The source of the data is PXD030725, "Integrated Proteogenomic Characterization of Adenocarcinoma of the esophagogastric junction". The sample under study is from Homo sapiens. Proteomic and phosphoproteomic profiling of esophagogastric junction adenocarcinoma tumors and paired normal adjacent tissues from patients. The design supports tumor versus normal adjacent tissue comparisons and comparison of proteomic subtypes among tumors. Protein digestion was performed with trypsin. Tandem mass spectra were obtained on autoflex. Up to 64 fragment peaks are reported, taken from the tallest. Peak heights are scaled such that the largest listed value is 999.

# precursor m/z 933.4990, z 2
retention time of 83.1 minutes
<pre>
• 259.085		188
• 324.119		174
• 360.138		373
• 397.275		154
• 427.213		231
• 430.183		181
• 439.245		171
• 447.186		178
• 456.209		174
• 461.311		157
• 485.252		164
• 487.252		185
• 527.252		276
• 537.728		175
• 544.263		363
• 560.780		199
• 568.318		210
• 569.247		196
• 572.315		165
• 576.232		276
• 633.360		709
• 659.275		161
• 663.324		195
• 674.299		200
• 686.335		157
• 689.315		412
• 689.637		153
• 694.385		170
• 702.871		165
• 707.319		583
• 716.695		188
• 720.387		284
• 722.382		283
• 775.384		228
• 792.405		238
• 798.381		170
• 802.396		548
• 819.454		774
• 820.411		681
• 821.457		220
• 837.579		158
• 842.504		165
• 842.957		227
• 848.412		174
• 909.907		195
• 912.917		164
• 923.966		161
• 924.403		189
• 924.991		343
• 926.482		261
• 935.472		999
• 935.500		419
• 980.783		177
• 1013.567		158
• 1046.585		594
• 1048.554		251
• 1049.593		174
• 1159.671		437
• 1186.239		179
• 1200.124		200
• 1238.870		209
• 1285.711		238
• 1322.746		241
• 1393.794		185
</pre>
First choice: EETLAYLNIVSPFELK, 99%
PTMs: none | Calculated monoisotopic mass: 1864.9822 Da | Error: +0.7 ppm | Backbone bonds with an ion: 8 of 15 | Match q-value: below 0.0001 | Taxon: Homo sapiens
Assignments:
mz,ion
360.14,b3
487.25,int PFEL
544.26,b5
633.36,y5
689.32,b6-H2O
707.32,b6
720.39,y6
802.40,b7-H2O
819.45,y7
820.41,b7
924.99,precursor-NH3²⁺
1046.59,y9
1159.67,y10
1322.75,y11
1393.79,y12